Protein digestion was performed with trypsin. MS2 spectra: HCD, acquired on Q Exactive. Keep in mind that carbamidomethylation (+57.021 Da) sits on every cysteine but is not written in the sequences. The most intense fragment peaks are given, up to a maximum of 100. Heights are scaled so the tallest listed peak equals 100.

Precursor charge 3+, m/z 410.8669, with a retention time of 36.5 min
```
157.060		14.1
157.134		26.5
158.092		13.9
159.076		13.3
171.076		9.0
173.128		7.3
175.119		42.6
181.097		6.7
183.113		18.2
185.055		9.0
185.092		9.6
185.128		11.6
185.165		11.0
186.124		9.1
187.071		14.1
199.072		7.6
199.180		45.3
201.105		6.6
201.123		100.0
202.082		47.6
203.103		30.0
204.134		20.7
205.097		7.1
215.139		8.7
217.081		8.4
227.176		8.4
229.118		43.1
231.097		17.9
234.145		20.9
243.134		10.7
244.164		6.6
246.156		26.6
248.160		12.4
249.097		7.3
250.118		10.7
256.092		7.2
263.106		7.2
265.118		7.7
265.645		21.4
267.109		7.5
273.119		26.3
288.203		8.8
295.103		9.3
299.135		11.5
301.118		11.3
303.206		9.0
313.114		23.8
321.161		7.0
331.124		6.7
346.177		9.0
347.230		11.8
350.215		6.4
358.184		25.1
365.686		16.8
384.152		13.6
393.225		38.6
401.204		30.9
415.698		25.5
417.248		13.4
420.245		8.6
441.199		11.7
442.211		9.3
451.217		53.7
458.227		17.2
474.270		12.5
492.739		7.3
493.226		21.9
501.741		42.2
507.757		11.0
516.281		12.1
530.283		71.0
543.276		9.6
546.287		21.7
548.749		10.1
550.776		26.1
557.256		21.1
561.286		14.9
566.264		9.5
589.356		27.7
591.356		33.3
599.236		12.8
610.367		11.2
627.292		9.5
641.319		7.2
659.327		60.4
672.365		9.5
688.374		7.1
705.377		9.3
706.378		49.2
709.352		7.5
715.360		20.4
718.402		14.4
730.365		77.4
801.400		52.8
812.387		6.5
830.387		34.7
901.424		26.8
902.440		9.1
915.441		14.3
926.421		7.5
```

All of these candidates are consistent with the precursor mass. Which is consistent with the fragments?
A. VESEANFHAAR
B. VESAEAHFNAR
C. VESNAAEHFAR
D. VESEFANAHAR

Answer: C

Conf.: secure, 99%
Annotation: 158.09: y1-NH3, 175.12: y1, 201.12: a2, 229.12: b2, 246.16: y2, 265.65: y4^2+, 273.12: int SNA, 313.11: int ESN-H2O, 321.16: y5-H2O^2+, 331.12: int ESN, 365.69: y6^2+, 393.23: y3, 401.20: y7^2+, 458.23: y8^2+, 492.74: y9-H2O^2+, 493.23: b9^2+, 501.74: y9^2+, 530.28: y4, 557.26: y10-H2O^2+, 566.26: y10^2+, 641.32: y5-H2O, 659.33: y5, 730.37: y6, 801.40: y7, 915.44: y8